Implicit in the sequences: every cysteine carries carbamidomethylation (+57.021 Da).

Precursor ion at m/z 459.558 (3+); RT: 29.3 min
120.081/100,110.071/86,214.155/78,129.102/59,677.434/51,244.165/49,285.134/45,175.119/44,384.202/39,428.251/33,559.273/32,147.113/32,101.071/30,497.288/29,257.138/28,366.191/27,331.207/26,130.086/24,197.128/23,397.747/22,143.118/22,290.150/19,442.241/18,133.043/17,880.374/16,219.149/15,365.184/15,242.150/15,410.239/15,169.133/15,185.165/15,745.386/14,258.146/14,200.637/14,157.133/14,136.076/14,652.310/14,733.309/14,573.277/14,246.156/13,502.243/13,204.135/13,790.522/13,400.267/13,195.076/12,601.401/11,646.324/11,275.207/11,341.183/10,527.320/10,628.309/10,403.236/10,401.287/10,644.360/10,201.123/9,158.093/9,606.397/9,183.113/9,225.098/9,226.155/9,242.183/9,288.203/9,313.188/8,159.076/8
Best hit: HFVIFCAHSMK (99%)
Modifications: only the fixed ones
Chemical formula: C63H93N17O14S2
Theoretical neutral mass: 1375.6529 Da
Bond coverage: 8 of 10
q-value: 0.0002
Identified fragments: 120.081 = imm(F) | 110.071 = imm(H) | 129.102 = y1-H2O | 285.134 = b2 | 384.202 = b3 | 147.113 = y1 | 497.288 = b4 | 257.138 = a2 | 366.191 = b3-H2O | 130.086 = y1-NH3 | 133.043 = imm(C(cam)) | 880.374 = y7 | 365.184 = y3 | 733.309 = y6 | 573.277 = y5 | 502.243 = y4 | 644.360 = b5

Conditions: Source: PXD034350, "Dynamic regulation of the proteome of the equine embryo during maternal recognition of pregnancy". Material from Equus caballus was analysed. Embryo samples concentrated on 10K Amicon filters, short SDS-PAGE, in-gel reduction, alkylation, LysC and trypsin digestion; nano-LC on a 50 cm C18 EasySpray column coupled to a Q Exactive HF-X, data-dependent acquisition, MaxQuant analysis. Sample details: material: embryo (conceptus). The peptides come from proteins digested with trypsin. The fragments were produced by HCD.